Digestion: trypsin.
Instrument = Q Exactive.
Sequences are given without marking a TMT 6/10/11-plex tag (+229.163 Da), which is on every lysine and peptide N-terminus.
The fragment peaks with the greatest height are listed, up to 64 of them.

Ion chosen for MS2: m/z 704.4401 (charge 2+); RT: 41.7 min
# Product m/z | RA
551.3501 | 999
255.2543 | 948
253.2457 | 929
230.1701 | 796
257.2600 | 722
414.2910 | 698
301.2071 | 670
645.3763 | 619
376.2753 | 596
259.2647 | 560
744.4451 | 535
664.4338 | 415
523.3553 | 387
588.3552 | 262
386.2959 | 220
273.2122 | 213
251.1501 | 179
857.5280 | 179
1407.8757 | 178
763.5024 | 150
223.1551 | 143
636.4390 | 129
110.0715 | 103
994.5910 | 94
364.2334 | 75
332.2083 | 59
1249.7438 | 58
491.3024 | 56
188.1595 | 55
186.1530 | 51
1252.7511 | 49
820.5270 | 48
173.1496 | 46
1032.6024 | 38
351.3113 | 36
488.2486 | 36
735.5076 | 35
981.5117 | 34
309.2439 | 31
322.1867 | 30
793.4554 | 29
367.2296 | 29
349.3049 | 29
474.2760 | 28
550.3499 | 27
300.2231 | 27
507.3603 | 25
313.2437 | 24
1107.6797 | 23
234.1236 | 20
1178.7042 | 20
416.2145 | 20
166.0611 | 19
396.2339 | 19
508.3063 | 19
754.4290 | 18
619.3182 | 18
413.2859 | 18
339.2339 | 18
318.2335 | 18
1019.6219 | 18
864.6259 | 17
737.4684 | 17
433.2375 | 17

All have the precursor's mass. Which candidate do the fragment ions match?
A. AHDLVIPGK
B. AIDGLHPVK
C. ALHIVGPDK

The peptide is ALHIVGPDK (C). Tally of matched b and y ions: 4 for A, 6 for B and 15 for C.

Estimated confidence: almost certain
Assigned peaks:
- H immonium, 110.0715
- internal-LH-CO, 223.1551
- cleaved tag, 230.1701
- internal-LH, 251.1501
- a1, 273.2122
- b1, 301.2071
- internal-LHI, 364.2334
- y1, 376.2753
- a2, 386.2959
- b2, 414.2910
- y2-NH3, 474.2760
- y2, 491.3024
- a3, 523.3553
- b3, 551.3501
- y3, 588.3552
- a4, 636.4390
- y4, 645.3763
- b4, 664.4338
- a5, 735.5076
- y5, 744.4451
- b5, 763.5024
- b6, 820.5270
- y6, 857.5280
- y7, 994.5910
- b8, 1032.6024
- y8, 1107.6797
- p, 1407.8757